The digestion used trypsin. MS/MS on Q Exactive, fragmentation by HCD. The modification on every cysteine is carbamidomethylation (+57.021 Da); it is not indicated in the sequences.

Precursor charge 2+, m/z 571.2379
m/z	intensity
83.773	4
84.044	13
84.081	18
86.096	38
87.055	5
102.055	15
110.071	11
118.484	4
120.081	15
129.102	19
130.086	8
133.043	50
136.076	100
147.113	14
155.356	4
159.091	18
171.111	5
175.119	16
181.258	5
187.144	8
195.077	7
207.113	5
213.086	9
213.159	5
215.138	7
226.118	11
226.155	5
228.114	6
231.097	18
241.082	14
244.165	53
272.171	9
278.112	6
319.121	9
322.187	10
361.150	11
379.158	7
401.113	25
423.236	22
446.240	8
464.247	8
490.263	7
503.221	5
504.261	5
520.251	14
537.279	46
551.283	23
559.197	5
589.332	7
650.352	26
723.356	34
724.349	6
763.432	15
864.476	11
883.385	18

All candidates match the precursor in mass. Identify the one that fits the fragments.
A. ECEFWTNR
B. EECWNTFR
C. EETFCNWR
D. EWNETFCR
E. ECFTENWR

Answer: B
The b and y ion matches total 2 for A, 6 for B, 2 for C, 1 for D and 1 for E.

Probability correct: 99%
Fragment matches:
  84.04 imm. E-H2O
  87.06 imm. N
  102.06 a1
  120.08 imm. F
  133.04 imm. C(cam)
  159.09 imm. W
  175.12 y1
  231.10 a2
  241.08 b2-H2O
  322.19 y2
  401.11 b3-H2O
  423.24 y3
  520.25 y4-NH3
  537.28 y4
  723.36 y5
  883.39 y6